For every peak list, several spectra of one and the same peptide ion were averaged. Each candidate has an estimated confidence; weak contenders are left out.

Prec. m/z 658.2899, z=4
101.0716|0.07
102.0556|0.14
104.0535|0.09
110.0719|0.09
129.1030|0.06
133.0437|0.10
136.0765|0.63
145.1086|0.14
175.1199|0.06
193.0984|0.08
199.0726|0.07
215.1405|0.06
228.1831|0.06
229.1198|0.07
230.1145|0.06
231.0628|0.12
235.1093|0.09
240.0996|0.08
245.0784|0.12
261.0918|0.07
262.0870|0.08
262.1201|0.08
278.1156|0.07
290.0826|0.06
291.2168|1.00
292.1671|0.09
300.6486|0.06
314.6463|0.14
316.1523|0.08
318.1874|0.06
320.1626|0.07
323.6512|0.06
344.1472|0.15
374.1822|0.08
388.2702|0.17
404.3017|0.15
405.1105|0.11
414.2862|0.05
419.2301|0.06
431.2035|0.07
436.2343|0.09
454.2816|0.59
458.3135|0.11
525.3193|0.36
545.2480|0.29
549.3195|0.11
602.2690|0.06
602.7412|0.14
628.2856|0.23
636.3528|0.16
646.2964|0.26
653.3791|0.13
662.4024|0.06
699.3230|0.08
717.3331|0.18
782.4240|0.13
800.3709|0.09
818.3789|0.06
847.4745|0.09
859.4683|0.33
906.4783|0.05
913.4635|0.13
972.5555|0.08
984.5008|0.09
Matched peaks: 291.2168 -> y1, 454.2816 -> y2, 525.3193 -> y3, 653.3791 -> y4, 782.4240 -> y5, 913.4635 -> y6, 984.5008 -> y7, 374.1822 -> b2, 431.2035 -> b3, 545.2480 -> b4, 646.2964 -> b5, 717.3331 -> b6, 818.3789 -> b7, 636.3528 -> y4-NH3, 628.2856 -> b5-H2O, 699.3230 -> b6-H2O, 800.3709 -> b7-H2O, 235.1093 -> internal YA, 245.0784 -> internal ED, 261.0918 -> internal ME, 262.0870 -> internal TC(cam), 262.1201 -> internal FN, 278.1156 -> internal NY, 290.0826 -> internal C(cam)E, 405.1105 -> internal C(cam)ED, 101.0716 -> imm. Q, 102.0556 -> imm. E, 104.0535 -> imm. M, 133.0437 -> imm. C(cam), 136.0765 -> imm. Y, 145.1086 -> cleaved tag
Best hit: (itraq4)-NDGNTATC(cam)EDFNYAMEQAYK(itraq4) (99%)
Bond coverage: 13 of 19 | Protein: Aminopeptidase N (M1AAP, O96935) | Protein's organism: Plasmodium falciparum | Residues the ladder does not order: N1-D2, C8-Y13

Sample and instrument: In terms of species, the sample is from Plasmodium falciparum. Fragmentation used: HCD.